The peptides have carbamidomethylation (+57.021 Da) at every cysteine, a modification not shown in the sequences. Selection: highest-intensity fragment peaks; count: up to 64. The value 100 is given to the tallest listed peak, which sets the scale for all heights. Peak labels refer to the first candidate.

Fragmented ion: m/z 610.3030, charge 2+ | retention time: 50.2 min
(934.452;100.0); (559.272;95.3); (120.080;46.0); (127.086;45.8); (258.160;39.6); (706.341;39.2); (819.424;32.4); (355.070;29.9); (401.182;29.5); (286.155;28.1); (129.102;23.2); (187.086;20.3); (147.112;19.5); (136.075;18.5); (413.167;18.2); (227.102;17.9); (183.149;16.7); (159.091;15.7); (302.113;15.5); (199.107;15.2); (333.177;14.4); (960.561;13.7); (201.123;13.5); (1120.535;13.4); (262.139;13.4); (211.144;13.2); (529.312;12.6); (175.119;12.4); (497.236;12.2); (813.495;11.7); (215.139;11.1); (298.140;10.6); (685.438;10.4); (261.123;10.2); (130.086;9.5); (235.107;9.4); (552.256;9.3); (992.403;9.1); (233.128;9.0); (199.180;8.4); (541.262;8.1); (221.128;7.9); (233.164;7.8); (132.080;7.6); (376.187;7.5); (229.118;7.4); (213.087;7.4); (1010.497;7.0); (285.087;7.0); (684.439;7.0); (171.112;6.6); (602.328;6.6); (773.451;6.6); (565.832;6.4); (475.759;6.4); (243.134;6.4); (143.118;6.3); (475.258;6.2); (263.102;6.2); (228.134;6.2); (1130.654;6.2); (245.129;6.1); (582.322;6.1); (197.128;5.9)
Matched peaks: 147.112 is y1 +K, 262.139 is y2 +D, 333.177 is y3 +A, 559.272 is y5 +PE, 706.341 is y6 +F, 819.424 is y7 +L, 934.452 is y8 +D, 1120.535 is y9 +W, 286.155 is b2 +VW, 401.182 is b3 +D, 129.102 is y1-H2O, 130.086 is y1-NH3, 541.262 is y5-H2O, 552.256 is y9-NH3^2, 258.160 is a2, 199.107 is PE-CO internal, 201.123 is DL-CO internal, 227.102 is PE internal, 229.118 is DL internal, 245.129 is FP internal, 298.140 is PEA internal, 302.113 is WD internal, 376.187 is DLF internal, 413.167 is PEAD internal, 120.080 is imm. F, 159.091 is imm. W
Rank 1: VWDLFPEADK
Posterior probability: 0.99
Alternatives: nothing close
Modified residues: none | Calculated monoisotopic mass: 1218.5921 Da | Mass error: -0.5 ppm | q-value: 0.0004 | Observed mass: 1218.591 Da

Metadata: The sample analysed here came from Homo sapiens. The study characterizes the extracellular matrix of primary liver cancers (hepatocellular carcinoma and cholangiocarcinoma) by decellularizing tumor and adjacent liver tissue and profiling the matrix proteome, alongside mechanical testing. Tumor and adjacent non-tumor matrix scaffolds from patients were analyzed by label-free proteomics, some with repeat injections. The digest was prepared with trypsin. Which instrument and fragmentation? Orbitrap Fusion Lumos and HCD.